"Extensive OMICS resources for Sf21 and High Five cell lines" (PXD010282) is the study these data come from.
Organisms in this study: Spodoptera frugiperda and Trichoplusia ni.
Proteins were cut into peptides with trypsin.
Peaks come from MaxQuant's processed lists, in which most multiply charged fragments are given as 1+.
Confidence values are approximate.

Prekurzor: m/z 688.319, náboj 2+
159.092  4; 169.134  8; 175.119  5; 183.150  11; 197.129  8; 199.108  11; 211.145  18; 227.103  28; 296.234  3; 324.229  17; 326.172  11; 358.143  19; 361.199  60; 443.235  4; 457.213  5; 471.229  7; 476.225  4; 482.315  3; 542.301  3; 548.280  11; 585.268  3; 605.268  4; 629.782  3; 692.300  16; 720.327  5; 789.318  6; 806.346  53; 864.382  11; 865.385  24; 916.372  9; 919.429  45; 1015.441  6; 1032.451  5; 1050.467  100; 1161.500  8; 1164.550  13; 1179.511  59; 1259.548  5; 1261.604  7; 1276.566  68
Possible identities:
* VPEMLNSEDWR | 99%
Elemental formula: C59H90N16O20S
Theoretical neutral mass: 1374.6238 Da
Backbone bonds with an ion: 10 of 10
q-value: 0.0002
Annotated peaks: 175.119 [y1 +R]; 361.199 [y2 +W]; 476.225 [y3 +D]; 605.268 [y4 +E]; 692.300 [y5 +S]; 806.346 [y6 +N]; 919.429 [y7 +L]; 1050.467 [y8 +M]; 1179.511 [y9 +E]; 1276.566 [y10 +P]; 197.129 [b2 +VP]; 326.172 [b3 +E]; 457.213 [b4 +M]; 1015.441 [b9]; 789.318 [y6-NH3]; 1032.451 [y8-H2O]; 1161.500 [y9-H2O]; 1259.548 [y10-NH3]; 629.782 [y10-H2O++]; 169.134 [a2]; 199.108 [internal PE-CO]; 227.103 [internal PE]; 358.143 [internal PEM]; 471.229 [internal PEML]; 585.268 [internal PEMLN]; 159.092 [Imm-W]